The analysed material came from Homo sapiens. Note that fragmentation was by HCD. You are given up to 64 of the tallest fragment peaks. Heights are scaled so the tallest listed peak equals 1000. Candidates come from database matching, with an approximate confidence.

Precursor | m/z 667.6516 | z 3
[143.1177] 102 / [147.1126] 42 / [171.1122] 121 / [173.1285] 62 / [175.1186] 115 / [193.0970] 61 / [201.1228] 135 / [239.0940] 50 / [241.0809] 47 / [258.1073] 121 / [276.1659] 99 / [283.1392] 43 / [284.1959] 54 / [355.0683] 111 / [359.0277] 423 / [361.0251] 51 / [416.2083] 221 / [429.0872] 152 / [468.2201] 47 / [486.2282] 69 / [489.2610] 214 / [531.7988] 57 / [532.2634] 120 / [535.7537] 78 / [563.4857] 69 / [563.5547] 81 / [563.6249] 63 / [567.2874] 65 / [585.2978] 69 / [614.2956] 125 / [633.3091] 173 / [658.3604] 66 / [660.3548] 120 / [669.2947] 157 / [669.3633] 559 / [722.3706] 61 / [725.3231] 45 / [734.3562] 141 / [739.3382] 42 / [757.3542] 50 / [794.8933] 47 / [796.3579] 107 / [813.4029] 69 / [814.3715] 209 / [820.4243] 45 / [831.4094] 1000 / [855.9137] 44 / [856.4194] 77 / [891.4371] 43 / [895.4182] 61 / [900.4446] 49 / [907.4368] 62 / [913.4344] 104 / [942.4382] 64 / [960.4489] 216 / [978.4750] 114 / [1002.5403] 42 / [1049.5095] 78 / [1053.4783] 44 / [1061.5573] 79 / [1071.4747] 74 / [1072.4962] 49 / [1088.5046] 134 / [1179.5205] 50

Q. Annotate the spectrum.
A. 831.4094 y7, 416.2083 y7++, 960.4489 y8, 814.3715 b11, 633.3091 y5, 734.3562 y6, 1088.5046 y9, 614.2956 y11-NH3++, 171.1122 b2, 258.1073 int. QE, 532.2634 y4, 175.1186 y1, 796.3579 b11-H2O, 913.4344 b12, 143.1177 a2, 535.7537 y9-H2O++, 1071.4747 y9-NH3, 585.2978 b8, 486.2282 b7, 813.4029 y7-H2O, 567.2874 b8-H2O, 942.4382 y8-H2O, 895.4182 b12-H2O, 468.2201 b7-H2O, 739.3382 b10-H2O

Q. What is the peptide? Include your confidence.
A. VASGGGGVGDGVQEPTTGNWR - 0.99